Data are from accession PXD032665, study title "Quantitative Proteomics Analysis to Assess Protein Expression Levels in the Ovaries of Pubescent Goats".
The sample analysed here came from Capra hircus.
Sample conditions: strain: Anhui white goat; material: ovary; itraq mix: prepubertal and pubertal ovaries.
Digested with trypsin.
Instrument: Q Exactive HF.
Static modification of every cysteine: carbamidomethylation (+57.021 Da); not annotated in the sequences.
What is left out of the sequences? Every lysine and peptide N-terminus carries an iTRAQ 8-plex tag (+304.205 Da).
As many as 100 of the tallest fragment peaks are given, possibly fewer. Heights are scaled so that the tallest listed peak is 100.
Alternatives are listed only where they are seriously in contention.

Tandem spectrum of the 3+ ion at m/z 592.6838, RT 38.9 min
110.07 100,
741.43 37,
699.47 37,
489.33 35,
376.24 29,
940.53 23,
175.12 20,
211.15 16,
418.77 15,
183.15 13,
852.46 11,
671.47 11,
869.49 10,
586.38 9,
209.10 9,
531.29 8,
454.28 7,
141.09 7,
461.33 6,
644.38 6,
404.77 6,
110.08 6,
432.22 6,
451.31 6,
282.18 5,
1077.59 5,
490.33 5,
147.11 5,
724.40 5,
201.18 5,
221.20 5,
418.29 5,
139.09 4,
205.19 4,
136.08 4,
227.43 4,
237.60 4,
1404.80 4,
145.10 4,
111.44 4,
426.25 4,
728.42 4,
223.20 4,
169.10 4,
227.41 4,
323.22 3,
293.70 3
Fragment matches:
175.12,y1+ +R
432.22,y4+ +GAE
531.29,y5+ +V
644.38,y6+ +L
741.43,y7+ +P
869.49,y8+ +Q
940.53,y9+ +A
1077.59,y10+ +H
376.24,b1+ +A
489.33,b2+ +L
586.38,b3+ +P
699.47,b4+ +L
418.77,b5++ +H
454.28,b6++ +A
724.40,y7-NH3+
852.46,y8-NH3+
426.25,y8-H2O++
728.42,b12-NH3++
461.33,a2+
671.47,a4+
183.15,LP-CO internal
209.10,HA internal
211.15,LP internal
110.07,imm(H)
Candidates:
- ALPLHAQPLVGAER - 0.99
Chemical formula: C73[13C]7H134N23[15N]O21
Precursor error: -3.6 ppm
Order not fixed by the main ion series: G11-E13